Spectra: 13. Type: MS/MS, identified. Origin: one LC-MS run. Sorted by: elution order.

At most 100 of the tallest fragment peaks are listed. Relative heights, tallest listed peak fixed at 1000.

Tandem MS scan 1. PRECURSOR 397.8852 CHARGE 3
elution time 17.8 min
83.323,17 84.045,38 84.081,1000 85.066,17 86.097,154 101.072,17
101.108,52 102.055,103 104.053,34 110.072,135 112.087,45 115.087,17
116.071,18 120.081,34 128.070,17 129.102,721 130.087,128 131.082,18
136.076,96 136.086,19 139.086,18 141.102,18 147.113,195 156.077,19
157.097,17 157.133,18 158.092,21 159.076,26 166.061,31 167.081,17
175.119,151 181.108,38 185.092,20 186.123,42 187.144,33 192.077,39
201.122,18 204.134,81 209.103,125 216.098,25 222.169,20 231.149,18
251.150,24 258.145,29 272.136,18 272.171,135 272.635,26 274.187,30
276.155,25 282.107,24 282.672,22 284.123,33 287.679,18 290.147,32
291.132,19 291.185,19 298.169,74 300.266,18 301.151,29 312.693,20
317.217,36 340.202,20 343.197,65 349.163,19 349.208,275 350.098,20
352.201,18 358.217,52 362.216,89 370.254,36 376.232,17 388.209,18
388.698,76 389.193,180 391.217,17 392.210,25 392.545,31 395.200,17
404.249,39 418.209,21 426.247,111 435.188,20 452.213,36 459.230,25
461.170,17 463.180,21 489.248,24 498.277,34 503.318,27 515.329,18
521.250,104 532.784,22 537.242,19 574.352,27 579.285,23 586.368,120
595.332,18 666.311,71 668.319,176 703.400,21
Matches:
#1 KMSAAEAVKEK [0.90]
Chemical formula: C50H90N14O17S | Error: +0.7 ppm | Share of listed intensity explained: 42% | Backbone bonds with an ion: 7 of 10 | Protein match: Desmoplakin (DSP, P15924) | Protein's organism: Homo sapiens
Fragment assignments:
imm E-H2O	84.045
imm K-NH3	84.081
a1	101.108
imm E	102.055
imm M	104.053
y1-H2O	129.102
y1-NH3	130.087
y1	147.113
y2-H2O	258.145
y2	276.155
y5 2+	287.679
y6-H2O 2+	343.197
y6 2+	352.201
prec-NH3 3+	392.210
prec-NH3 3+ isotope	392.545
y3	404.249
b4	418.209
b5	489.248
y4	503.318
y5	574.352
y6	703.400

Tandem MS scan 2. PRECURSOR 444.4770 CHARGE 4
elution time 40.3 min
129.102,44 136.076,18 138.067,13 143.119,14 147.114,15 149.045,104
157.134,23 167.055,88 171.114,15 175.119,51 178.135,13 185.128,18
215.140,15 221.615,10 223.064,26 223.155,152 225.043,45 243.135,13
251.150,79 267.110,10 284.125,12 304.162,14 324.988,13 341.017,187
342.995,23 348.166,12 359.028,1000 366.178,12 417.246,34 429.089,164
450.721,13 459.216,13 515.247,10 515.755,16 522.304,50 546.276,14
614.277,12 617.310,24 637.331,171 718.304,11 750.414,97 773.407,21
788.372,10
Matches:
#1 HEVHFLHEESILER [0.90]
Chemical formula: C79H119N23O24 | Error: -0.5 ppm | Share of listed intensity explained: 6% | Backbone bonds with an ion: 6 of 13 | Protein match: DNA mismatch repair protein Mlh1 (MLH1, P40692) | Protein's organism: Homo sapiens
Fragment assignments:
y1	175.119
b2	267.110
y2	304.162
b3-H2O	348.166
b3	366.178
y3	417.246
b8 2+	515.247
b10-H2O 2+	614.277

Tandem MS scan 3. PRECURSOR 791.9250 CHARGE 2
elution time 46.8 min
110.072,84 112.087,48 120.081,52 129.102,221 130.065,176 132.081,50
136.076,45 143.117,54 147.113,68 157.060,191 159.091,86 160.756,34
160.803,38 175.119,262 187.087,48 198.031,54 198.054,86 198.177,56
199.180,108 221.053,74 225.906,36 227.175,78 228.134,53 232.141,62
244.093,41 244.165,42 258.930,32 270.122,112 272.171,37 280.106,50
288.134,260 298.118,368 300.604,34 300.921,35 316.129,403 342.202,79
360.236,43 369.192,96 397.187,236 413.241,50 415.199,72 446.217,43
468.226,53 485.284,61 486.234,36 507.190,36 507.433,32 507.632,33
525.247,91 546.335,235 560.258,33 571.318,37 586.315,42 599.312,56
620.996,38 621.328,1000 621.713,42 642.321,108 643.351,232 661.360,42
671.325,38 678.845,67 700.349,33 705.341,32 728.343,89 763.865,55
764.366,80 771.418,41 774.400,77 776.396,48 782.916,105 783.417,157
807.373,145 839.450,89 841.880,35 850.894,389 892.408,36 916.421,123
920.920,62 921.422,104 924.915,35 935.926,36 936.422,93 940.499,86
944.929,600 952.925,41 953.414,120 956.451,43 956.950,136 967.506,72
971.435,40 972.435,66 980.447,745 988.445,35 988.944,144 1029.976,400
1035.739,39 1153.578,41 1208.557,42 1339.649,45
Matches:
#1 LLDAWQGRPGASVGR [0.99]
Chemical formula: C69H111N23O20 | Error: -1.3 ppm | Share of listed intensity explained: 25% | Backbone bonds with an ion: 6 of 14 | Protein match: Myeloid differentiation primary response protein MyD88 (MYD88, Q99836) | Protein's organism: Homo sapiens
Fragment assignments:
imm R-NH3	112.087
imm W	159.091
y1	175.119
a2	199.180
b2	227.175
y2	232.141
b3	342.202
b4	413.241
LDAW internal	486.234
y12 2+	621.328
y7	643.351
y13 2+	678.845
prec-H2O 2+	782.916
prec-NH3 2+	783.417
y9-NH3	839.450
b8	940.499
y10-NH3	967.506
y11-NH3	1153.578
y13-NH3	1339.649

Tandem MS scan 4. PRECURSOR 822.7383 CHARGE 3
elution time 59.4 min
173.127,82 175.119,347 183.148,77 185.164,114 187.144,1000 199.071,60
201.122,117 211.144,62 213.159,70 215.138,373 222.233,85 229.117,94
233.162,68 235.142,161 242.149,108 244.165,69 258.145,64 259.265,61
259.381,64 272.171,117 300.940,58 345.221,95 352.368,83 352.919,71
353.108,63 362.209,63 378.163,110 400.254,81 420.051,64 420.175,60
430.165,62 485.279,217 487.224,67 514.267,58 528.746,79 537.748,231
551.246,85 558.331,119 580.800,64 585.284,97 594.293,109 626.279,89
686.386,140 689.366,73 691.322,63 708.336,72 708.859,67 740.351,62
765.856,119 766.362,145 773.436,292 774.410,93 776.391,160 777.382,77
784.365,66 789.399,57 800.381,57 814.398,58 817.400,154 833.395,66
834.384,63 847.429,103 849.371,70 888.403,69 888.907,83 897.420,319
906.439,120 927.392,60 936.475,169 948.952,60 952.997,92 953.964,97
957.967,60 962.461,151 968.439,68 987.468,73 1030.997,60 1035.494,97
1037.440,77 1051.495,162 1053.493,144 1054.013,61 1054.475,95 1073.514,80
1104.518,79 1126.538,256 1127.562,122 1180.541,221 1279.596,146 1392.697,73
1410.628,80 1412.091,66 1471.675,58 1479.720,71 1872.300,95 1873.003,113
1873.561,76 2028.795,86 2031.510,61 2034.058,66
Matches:
#1 TLFSTHYHSLVEDYSQNVAVR [0.99]
Chemical formula: C110H164N30O35 | Error: -1.8 ppm | Share of listed intensity explained: 40% | Backbone bonds with an ion: 13 of 20 | Protein match: DNA mismatch repair protein Msh6 (MSH6, P52701) | Protein's organism: Homo sapiens
Fragment assignments:
y1	175.119
a2	187.144
b2	215.138
y3	345.221
b3	362.209
b9-H2O 2+	528.746
b9 2+	537.748
y5	558.331
b10-H2O 2+	585.284
b10 2+	594.293
y6	686.386
b12 2+	708.336
b13 2+	765.856
b13 2+ isotope	766.362
y7	773.436
y14-NH3 2+	800.381
y8	936.475
b8	987.468
y9	1051.495
y19 2+	1126.538
y10	1180.541
y11	1279.596
y12	1392.697
y13	1479.720

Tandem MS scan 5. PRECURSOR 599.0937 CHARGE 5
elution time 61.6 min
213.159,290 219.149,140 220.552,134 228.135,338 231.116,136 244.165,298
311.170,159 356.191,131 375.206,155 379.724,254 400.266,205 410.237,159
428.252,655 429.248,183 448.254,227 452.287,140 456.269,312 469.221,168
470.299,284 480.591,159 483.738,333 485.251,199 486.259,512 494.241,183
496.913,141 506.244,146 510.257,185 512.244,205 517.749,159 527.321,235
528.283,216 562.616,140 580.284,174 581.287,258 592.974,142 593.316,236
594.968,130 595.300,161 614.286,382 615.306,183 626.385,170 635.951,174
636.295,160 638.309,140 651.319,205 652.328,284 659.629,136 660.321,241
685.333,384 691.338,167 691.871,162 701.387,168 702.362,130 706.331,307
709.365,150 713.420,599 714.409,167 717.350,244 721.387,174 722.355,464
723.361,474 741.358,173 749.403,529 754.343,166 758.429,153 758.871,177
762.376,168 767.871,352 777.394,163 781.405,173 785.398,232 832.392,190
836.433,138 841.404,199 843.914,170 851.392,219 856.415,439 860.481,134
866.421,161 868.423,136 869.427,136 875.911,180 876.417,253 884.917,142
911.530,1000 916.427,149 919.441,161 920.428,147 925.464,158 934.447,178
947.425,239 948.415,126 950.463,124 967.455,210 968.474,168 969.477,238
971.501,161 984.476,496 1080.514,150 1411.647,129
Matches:
#1 SRPAHSLPPGEDGRVEPYVDFAEFYR [0.90]
Chemical formula: C135H195N37O41 | Error: +0.3 ppm | Share of listed intensity explained: 15% | Backbone bonds with an ion: 10 of 25 | Protein match: TGF-beta-activated kinase 1 and MAP3K7-binding protein 1 (TAB1, Q15750) | Protein's organism: Homo sapiens
Fragment assignments:
b7 2+	375.206
y3	485.251
b16 3+	562.616
b17 3+	594.968
b17 3+ isotope	595.300
y4	614.286
b13 2+	651.319
y5	685.333
b7	749.403
y12-H2O 2+	758.871
y12 2+	767.871
y6	832.392
y7	947.425
b20 2+	1080.514

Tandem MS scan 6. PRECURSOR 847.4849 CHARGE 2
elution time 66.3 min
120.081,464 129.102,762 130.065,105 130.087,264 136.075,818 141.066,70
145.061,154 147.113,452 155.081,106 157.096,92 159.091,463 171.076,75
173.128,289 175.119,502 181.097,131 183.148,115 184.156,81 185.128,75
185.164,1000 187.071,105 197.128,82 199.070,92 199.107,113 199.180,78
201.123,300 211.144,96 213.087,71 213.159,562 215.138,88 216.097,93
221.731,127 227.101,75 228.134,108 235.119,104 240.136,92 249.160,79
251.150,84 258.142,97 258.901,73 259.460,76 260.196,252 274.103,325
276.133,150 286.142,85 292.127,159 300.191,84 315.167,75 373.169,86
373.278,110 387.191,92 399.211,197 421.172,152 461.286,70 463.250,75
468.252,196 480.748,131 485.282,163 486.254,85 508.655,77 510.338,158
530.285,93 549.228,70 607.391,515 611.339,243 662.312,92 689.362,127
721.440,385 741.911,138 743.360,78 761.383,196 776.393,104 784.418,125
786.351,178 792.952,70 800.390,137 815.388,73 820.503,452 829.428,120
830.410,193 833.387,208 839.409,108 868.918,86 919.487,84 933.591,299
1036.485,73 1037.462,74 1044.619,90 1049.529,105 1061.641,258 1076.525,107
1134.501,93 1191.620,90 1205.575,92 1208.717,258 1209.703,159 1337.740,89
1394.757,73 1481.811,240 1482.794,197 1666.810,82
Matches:
#1 VLSGEFQIVNPHLLK [0.99]
Chemical formula: C79H128N20O21 | Error: -0.6 ppm | Share of listed intensity explained: 44% | Backbone bonds with an ion: 13 of 14 | Protein match: Ribonucleoside-diphosphate reductase large subunit (RRM1, P23921) | Protein's organism: Homo sapiens
Fragment assignments:
imm F	120.081
y1-H2O	129.102
y1-NH3	130.087
y1	147.113
a2	185.164
b2	213.159
LSG-H2O internal	240.136
LSG internal	258.142
y2	260.196
SGE internal	274.103
b3	300.191
y3	373.278
SGEF internal	421.172
PHLL internal	461.286
b5	486.254
y4	510.338
y5	607.391
y6	721.440
b7	761.383
y7	820.503
y8	933.591
y9-NH3	1044.619
y9	1061.641
y10	1208.717
y11	1337.740
y13	1481.811

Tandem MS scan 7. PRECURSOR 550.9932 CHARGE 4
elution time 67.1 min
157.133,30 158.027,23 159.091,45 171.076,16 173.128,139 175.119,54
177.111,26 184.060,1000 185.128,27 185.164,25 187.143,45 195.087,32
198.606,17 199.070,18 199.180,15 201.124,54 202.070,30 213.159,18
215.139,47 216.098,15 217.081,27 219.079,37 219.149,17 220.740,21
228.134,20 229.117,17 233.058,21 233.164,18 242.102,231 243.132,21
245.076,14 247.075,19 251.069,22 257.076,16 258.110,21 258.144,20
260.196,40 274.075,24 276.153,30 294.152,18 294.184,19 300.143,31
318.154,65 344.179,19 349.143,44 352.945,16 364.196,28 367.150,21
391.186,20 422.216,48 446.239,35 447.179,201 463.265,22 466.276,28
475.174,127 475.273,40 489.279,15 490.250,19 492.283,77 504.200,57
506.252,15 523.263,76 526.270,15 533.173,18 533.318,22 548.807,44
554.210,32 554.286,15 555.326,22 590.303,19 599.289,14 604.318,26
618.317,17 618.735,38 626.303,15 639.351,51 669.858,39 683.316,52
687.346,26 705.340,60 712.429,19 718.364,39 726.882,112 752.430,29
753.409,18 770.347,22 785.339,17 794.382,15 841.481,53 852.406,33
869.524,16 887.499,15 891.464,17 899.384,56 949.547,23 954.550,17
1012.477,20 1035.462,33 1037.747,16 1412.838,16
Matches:
#1 HDKYMADMDELFSQVDEK [0.90]
Chemical formula: C94H141N23O34S2 | Error: -0.7 ppm | Share of listed intensity explained: 6% | Backbone bonds with an ion: 8 of 17 | Protein match: E3 ubiquitin-protein ligase CHIP (STUB1, Q9UNE7) | Protein's organism: Homo sapiens
Fragment assignments:
y2-H2O	258.144
y2	276.153
y3	391.186
y4	490.250
b9 2+	554.210
y5	618.317
b10 2+	618.735
y6	705.340
y7	852.406

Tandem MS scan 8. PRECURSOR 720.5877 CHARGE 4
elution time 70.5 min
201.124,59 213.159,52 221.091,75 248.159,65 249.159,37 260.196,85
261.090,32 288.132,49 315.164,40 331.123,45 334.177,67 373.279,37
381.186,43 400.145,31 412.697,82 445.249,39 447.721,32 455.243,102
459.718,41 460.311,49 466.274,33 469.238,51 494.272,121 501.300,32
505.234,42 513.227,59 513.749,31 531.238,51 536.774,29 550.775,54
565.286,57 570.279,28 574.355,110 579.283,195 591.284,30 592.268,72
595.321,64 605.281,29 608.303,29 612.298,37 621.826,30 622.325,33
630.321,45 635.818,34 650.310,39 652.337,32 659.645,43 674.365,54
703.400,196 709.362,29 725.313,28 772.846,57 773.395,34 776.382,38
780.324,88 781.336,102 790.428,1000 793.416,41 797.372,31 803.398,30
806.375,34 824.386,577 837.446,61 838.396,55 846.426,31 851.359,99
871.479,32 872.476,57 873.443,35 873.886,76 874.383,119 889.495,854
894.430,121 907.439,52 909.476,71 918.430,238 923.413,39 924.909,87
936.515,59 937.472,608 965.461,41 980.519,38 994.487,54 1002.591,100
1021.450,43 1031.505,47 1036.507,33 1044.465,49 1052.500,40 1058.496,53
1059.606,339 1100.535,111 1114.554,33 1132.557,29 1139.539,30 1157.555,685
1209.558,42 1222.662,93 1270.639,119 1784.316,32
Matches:
#1 VVRFGDEDLTWQDEHSAPFSWETK [0.90]
Chemical formula: C130H183N33O42 | Error: +0.6 ppm | Share of listed intensity explained: 13% | Backbone bonds with an ion: 12 of 23 | Protein match: Uncharacterized protein C1orf198 (C1orf198, Q9H425) | Protein's organism: Homo sapiens
Fragment assignments:
y2	248.159
y7 2+	447.721
b8 2+	459.718
y5	650.310
b6	674.365
b13-NH3 2+	772.846
y13 2+	781.336
y6	797.372
b7	803.398
y14 2+	874.383
y7	894.430
b8	918.430
y15 2+	924.909
y8	965.461
b9	1031.505
y9	1052.500
b10-H2O	1114.554
b10	1132.557
Probable co-eluting peptide: VGSHITGGDIYGIVSENSLIK, charge 3, m/z 720.38; its peaks: y2 260.196, y3 373.279, b4 381.186, y4 460.311, b5 494.272, y5 574.355, b6 595.321, b7 652.337, b8 709.362, y7 790.428, b9 824.386, y8 889.495, b10 937.472, b11 1100.535, b12 1157.555, y11 1222.662, b13 1270.639

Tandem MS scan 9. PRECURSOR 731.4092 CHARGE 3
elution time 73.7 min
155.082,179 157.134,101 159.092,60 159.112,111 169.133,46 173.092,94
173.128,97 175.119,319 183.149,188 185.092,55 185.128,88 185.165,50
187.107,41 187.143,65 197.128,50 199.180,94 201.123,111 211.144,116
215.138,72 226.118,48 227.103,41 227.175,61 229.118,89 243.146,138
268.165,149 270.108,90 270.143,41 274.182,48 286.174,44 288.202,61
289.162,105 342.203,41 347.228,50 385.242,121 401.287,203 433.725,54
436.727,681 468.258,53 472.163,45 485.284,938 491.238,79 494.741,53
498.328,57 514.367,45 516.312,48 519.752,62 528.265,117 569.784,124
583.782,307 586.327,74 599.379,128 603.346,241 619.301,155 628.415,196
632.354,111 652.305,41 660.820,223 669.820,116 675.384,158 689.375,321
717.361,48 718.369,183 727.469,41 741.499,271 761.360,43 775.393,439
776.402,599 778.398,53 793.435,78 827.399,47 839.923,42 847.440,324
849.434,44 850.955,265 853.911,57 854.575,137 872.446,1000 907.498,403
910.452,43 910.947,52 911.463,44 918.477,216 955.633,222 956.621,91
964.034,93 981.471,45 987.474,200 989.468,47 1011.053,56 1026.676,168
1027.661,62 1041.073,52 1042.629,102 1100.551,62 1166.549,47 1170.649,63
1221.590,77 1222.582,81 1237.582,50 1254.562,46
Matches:
#1 TATLRHDADGQATLLNLLLR [0.99]
Chemical formula: C94H162N30O30 | Error: -0.7 ppm | Share of listed intensity explained: 25% | Backbone bonds with an ion: 13 of 19 | Protein match: 26S proteasome non-ATPase regulatory subunit 3 (PSMD3, O43242) | Protein's organism: Homo sapiens
Fragment assignments:
b2-H2O	155.082
b2	173.092
y1	175.119
ATL-H2O internal	268.165
ATL internal	286.174
y2	288.202
y3	401.287
b8 2+	433.725
b9 2+	491.238
y4	514.367
b10 2+	519.752
b11 2+	583.782
b12 2+	619.301
y5	628.415
b13-H2O 2+	660.820
b13 2+	669.820
b14-H2O 2+	717.361
y6	741.499
b7-NH3	778.398
b16 2+	839.923
b8-NH3	849.434
y7	854.575
y8	955.633
b9	981.471
y9	1026.676
b11	1166.549
b12	1237.582

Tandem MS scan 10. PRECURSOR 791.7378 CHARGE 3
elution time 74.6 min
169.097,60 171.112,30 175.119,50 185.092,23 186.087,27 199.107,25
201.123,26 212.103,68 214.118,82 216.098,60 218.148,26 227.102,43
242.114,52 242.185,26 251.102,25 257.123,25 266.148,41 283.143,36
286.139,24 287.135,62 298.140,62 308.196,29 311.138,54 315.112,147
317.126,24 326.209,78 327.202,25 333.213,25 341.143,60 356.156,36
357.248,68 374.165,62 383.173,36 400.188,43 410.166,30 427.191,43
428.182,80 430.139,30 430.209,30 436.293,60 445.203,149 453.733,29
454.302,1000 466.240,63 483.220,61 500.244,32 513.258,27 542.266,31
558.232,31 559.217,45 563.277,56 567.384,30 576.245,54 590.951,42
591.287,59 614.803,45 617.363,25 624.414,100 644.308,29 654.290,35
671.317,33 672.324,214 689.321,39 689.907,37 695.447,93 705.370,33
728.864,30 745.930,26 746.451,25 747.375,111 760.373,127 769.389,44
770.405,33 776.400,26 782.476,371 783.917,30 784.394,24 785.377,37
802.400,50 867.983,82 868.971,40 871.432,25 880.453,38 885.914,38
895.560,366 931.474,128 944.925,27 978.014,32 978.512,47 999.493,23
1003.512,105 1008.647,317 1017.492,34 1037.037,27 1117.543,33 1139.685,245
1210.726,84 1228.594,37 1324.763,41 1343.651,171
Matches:
#1 YFISLQQPPAPAEPESAVDVSK [0.90]
Chemical formula: C108H165N25O35 | Error: +0.7 ppm | Share of listed intensity explained: 9% | Backbone bonds with an ion: 6 of 21 | Protein match: E3 ubiquitin-protein ligase RNF25 (RNF25, Q96BH1) | Protein's organism: Homo sapiens
Fragment assignments:
a2	283.143
b2	311.138
y3	333.213
y9 2+	466.240
y12 2+	614.803
y7	705.370
y15 2+	747.375
y16-H2O 2+	802.400
b7	880.453
y9	931.474
y12	1228.594

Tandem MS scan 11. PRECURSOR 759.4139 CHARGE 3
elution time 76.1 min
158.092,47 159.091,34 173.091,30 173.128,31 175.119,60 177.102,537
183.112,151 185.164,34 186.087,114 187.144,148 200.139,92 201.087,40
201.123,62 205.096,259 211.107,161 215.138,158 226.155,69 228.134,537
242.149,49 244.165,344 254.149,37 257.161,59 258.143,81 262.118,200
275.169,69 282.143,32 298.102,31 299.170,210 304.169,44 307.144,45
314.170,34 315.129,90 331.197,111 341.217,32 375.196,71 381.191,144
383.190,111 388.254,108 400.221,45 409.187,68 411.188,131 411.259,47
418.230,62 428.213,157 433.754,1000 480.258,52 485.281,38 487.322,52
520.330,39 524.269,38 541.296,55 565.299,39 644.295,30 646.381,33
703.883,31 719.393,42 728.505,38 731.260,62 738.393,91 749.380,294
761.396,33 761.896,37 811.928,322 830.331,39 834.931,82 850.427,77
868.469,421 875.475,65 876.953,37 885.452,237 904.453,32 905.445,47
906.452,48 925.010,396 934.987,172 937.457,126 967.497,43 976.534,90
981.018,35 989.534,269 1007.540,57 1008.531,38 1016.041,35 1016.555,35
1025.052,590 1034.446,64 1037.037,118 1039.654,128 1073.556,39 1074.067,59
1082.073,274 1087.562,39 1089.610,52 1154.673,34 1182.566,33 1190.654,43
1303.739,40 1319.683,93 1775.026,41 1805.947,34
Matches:
#1 INAELLFRPTALSTPSFSSPK [0.99]
Chemical formula: C104H166N26O31 | Error: -0.6 ppm | Share of listed intensity explained: 51% | Backbone bonds with an ion: 15 of 20 | Protein match: MORC family CW-type zinc finger protein 3 (MORC3, Q14149) | Protein's organism: Homo sapiens
Fragment assignments:
NA-CO internal	158.092
TA internal	173.091
LS-CO internal	173.128
LS-H2O internal	183.112
NA internal	186.087
a2	200.139
AE internal	201.087
LS internal	201.123
b2-NH3	211.107
y2-H2O	226.155
b2	228.134
y2	244.165
b3-NH3	282.143
b3	299.170
y3-NH3	314.170
NAE internal	315.129
y3	331.197
y7 2+	375.196
y4-H2O	400.221
b4-NH3	411.188
y4	418.230
b4	428.213
b5-NH3	524.269
b5	541.296
y5	565.299
y14 2+	738.393
y7	749.380
y15 2+	811.928
y8	850.427
y16 2+	868.469
y17 2+	925.010
y9	937.457
y18-NH3 2+	981.018
y18 2+	989.534
b19-NH3 2+	1008.531
y19-H2O 2+	1016.041
y19 2+	1025.052
y20-NH3 2+	1073.556
y20 2+	1082.073
y13	1319.683
Probable co-eluting peptide: TILTLTGVSTLGDVK, charge 2, m/z 759.44; its peaks: b2 215.138, y7 719.393, y9 875.475, y10 976.534, y11 1089.610, y12 1190.654, y13 1303.739

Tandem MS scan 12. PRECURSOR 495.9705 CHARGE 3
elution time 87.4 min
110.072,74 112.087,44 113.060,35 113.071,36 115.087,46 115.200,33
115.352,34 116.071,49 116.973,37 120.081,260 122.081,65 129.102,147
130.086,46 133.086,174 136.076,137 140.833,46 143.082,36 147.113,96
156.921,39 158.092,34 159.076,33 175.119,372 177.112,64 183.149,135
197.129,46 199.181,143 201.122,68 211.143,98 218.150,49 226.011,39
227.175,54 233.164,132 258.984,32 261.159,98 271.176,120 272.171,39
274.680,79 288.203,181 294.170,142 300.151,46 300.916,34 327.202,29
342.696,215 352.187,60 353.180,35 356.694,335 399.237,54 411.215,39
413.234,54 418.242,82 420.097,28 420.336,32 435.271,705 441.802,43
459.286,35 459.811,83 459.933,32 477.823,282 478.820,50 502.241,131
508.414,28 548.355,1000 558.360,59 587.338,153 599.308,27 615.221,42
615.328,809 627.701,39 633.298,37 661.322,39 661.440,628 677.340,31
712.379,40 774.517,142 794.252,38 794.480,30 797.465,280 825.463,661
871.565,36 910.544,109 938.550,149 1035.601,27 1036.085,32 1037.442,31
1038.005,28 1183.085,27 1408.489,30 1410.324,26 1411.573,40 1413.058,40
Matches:
#1 LRECLPLIIFLR [0.99]
Chemical formula: C70H120N18O15S | Error: -0.3 ppm | Share of listed intensity explained: 66% | Backbone bonds with an ion: 9 of 11 | Protein match: Small ribosomal subunit protein eS4, X isoform (RPS4X, P62701) | Protein's organism: Homo sapiens
Fragment assignments:
imm R-NH3	112.087
imm F	120.081
y1-NH3	158.092
y1	175.119
LP-CO internal	183.149
LI-CO internal	199.181
LP internal	211.143
LI internal	227.175
IF-CO internal	233.164
IF internal	261.159
y2-NH3	271.176
y4 2+	274.680
y2	288.203
b6 2+	356.694
b3	399.237
b7 2+	413.234
y3-NH3	418.242
y3	435.271
b4	502.241
y4	548.355
b5	615.328
y5	661.440
b6	712.379
y6	774.517
a7	797.465
b7	825.463
y7	871.565
b8	938.550

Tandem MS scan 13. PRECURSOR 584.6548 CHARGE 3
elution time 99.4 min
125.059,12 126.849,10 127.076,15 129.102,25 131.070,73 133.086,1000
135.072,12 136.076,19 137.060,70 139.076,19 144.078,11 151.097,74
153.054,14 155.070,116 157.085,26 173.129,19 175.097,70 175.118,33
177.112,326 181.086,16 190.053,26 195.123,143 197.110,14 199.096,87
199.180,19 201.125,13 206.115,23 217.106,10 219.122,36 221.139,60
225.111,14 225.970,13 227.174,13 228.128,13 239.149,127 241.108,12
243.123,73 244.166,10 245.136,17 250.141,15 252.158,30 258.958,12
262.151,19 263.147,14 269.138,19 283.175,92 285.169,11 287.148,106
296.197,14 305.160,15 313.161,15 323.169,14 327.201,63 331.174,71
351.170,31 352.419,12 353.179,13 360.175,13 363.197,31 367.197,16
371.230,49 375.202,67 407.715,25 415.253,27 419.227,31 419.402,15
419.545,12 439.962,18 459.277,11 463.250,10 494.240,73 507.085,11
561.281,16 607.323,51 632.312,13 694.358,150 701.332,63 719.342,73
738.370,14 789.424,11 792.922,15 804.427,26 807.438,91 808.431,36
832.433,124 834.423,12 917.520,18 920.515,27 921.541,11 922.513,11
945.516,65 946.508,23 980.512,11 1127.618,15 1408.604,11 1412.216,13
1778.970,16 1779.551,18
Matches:
#1 RFADAASLLLSLMTSR [0.99]
Chemical formula: C76H130N22O23S | Error: +1.5 ppm | Share of listed intensity explained: 23% | Backbone bonds with an ion: 11 of 15 | Protein match: Nuclear pore complex protein Nup85 (NUP85, Q9BW27) | Protein's organism: Homo sapiens
Fragment assignments:
b2-NH3 2+	144.078
y1	175.118
y2	262.151
b2-NH3	287.148
b7-H2O 2+	351.170
b7 2+	360.175
y3	363.197
b8-H2O 2+	407.715
y4	494.240
b5	561.281
y5	607.323
b6	632.312
y6	694.358
b7-H2O	701.332
b7	719.342
b15 2+	789.424
y7	807.438
b8	832.433
a9	917.520
y8	920.515
b9	945.516
b11-H2O	1127.618

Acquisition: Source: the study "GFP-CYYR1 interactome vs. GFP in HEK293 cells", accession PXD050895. The sample was prepared from Homo sapiens. GFP-Trap pull-down from transfected HEK293 lysates, on-bead trypsin/LysC digestion, C18 StageTip desalting; nanoLC (50 cm C18, 91 min gradient) on Q Exactive HF-X, data-dependent top-20 HCD, label-free quantification. Experimental condition: strain: HEK293; material: cell lysate; extract: GFP-Trap affinity pull-down. Digestion was done with trypsin. The mass spectrometer used was Q Exactive HF-X, with HCD as the fragmentation method.